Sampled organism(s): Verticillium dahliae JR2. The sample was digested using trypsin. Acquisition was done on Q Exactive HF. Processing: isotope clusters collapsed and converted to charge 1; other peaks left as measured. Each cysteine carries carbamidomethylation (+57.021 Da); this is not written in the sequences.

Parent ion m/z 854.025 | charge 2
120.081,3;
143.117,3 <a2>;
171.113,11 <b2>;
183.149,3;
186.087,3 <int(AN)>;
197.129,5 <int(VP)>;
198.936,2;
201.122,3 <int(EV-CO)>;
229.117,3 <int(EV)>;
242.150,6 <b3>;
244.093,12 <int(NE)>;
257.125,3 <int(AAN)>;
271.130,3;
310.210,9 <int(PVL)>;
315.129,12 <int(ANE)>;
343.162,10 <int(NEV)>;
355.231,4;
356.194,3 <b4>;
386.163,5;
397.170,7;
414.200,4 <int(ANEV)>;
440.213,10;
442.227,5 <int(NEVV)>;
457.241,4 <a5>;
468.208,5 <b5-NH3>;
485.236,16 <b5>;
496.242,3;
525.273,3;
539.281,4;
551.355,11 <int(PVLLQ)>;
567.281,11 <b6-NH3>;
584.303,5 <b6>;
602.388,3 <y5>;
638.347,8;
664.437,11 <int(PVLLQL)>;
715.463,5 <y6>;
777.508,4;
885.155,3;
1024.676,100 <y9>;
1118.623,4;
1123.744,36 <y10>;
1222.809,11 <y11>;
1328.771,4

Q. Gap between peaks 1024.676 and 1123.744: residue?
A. The distance between the peaks is 99.068, which fits the residue mass of valine (V), 99.068.

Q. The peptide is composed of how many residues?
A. Peptide length = 16 residues.

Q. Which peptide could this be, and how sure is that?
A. VAANEVVPVLLQLLTK (99%)

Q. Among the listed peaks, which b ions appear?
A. b2, b3, b4, b5 and b6.

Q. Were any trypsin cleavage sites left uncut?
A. None were missed.